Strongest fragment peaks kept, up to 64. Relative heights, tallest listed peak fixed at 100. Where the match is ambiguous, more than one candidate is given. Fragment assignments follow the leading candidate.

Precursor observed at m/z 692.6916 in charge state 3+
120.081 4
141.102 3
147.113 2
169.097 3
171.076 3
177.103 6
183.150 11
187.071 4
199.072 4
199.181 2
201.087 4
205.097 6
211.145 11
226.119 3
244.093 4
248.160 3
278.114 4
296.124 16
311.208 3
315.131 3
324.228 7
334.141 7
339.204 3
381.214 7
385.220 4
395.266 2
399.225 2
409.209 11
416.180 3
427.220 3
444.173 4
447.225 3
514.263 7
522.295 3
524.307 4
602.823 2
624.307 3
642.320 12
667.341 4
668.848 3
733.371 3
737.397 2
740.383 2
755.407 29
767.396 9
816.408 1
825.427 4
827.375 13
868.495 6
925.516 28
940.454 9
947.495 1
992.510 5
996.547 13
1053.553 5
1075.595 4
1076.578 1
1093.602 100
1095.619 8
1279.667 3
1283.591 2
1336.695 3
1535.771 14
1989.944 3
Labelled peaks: y1 = 147.113 | y2 = 248.160 | y3 = 385.220 | y4 = 514.263 | y5 = 642.320 | y6 = 755.407 | y7 = 868.495 | y8 = 925.516 | y9 = 996.547 | y10 = 1093.602 | y12 = 1279.667 | y13 = 1336.695 | y13^2 = 668.848 | y14^2 = 733.371 | y16^2 = 825.427 | b4 = 427.220 | b7 = 740.383 | y5-H2O = 624.307 | y6-H2O = 737.397 | y10-H2O = 1075.595 | y10-NH3 = 1076.578 | y11-H2O^2 = 602.823 | b2-H2O = 199.072 | b3-H2O = 296.124 | b4-H2O = 409.209 | b5-H2O = 522.295 | a4 = 399.225 | PA-CO internal = 141.102 | PA internal = 169.097 | PL-CO internal = 183.150 | EG internal = 187.071 | AE internal = 201.087 | PL internal = 211.145 | PAG internal = 226.119 | EGG internal = 244.093 | AEGG internal = 315.131 | PLL internal = 324.228 | PAGI internal = 339.204 | PLLA internal = 395.266 | PLLAE internal = 524.307
ID: ESPLLAEGGEPAGILQEHTK [high, 99%]
PTMs: none | Intensity explained: 72% | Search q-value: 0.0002 | Protein match: Exocyst complex component 2 (LOC113492860, A0A7E5VDK1) | Residues: 595-614 | Organism: Trichoplusia ni | Observed mass: 2075.053 Da | Order taken from the database: E1-L4, L5-A6, G9-E10

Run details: Species listed for the study: Spodoptera frugiperda and Trichoplusia ni. Sample details: strain: High Five; material: cells; extract: tryptic peptides, high pH reversed-phase prefractionated; method: MaxQuant Andromeda peak list, HCD FTMS. Proteins were digested with trypsin. Fragments with a clear isotope pattern were recalculated as singly charged ions.